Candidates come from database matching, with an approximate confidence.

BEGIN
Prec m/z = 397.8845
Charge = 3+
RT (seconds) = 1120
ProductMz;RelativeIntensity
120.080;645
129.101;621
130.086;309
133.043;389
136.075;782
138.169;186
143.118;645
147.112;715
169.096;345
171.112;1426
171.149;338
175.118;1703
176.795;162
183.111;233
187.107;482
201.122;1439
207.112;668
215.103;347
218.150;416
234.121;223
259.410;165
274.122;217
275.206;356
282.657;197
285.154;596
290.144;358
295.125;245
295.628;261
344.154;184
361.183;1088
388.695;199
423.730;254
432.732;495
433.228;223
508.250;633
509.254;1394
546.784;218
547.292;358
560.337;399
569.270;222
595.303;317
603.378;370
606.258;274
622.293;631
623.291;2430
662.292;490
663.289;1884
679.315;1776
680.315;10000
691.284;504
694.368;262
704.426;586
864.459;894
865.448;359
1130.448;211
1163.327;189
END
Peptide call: VDIC(cam)TSQIKK - high, 90%
Elemental formula: C50H90N14O17S
Cleavages seen: 7 of 9
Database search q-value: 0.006
From protein: DUF19 domain-containing protein (CELE_T19B10.2, Q22562)
Protein positions: 274-283
Precursor neutral mass: 1190.632 Da
Order not shown by the fragments: S6-I8
Assignments: 147.11 (y1), 275.21 (y2), 603.38 (y5), 704.43 (y6), 864.46 (y7), 432.73 (y7^2), 546.78 (y9^2), 215.10 (b2), 129.10 (y1-H2O), 130.09 (y1-NH3), 423.73 (y7-H2O^2), 187.11 (a2), 133.04 (immonium C(cam))

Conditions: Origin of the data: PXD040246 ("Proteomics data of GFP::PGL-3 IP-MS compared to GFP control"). The biological material was derived from Caenorhabditis elegans. Sample details: material: embryos; treatment: heat stress (26 °C); extract: GFP-Trap immunoprecipitation. enzyme=trypsin. Note that the data were acquired on Orbitrap Exploris 480 with HCD fragmentation.